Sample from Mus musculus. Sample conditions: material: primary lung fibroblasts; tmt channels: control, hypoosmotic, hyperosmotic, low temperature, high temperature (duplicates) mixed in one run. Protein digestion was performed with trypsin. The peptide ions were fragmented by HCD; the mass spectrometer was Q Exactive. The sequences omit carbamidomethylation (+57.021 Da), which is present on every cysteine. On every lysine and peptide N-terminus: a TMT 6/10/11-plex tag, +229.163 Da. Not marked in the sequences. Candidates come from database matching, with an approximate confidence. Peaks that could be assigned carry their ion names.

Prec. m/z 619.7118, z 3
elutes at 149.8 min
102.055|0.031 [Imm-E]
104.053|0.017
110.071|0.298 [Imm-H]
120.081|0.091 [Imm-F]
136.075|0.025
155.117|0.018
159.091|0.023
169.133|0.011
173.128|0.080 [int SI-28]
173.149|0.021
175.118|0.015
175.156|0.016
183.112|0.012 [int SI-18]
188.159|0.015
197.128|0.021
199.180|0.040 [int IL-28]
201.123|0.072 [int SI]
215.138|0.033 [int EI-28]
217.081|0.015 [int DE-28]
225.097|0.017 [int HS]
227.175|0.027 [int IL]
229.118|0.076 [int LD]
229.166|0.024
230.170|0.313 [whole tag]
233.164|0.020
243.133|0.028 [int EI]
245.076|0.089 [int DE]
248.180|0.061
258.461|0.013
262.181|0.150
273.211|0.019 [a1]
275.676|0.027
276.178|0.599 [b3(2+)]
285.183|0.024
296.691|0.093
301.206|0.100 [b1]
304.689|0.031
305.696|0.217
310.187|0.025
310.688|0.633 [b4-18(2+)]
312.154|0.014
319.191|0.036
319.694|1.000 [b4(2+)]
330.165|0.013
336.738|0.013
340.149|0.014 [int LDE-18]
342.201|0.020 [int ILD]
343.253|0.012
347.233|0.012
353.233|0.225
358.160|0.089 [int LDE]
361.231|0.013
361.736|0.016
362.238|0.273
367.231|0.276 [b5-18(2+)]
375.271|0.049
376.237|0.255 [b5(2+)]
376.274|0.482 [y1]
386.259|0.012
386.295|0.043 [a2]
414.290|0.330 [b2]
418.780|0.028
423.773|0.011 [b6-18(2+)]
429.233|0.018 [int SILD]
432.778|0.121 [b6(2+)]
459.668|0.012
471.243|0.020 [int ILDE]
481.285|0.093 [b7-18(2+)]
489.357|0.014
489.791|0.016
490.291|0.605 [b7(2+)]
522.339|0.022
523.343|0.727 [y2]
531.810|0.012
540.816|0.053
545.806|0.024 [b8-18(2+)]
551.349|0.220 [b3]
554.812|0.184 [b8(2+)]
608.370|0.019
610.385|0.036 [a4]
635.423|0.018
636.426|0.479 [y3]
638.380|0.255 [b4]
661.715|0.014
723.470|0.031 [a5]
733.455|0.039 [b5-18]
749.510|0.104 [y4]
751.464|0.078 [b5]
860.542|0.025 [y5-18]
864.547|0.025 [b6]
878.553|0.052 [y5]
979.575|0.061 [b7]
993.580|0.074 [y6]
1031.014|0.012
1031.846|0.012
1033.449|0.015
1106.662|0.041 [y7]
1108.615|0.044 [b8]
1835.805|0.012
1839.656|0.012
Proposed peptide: ALHSILDEILFK 0.99
Modifications: only the fixed ones; Calculated monoisotopic mass: 1856.1177 Da; Mass error: -2.2 ppm; Explained intensity: 82%; Backbone bonds with an ion: 11 of 11; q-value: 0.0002; Protein match: IQ calmodulin-binding motif-containing protein 1 (Iqcb1, Q8BP00)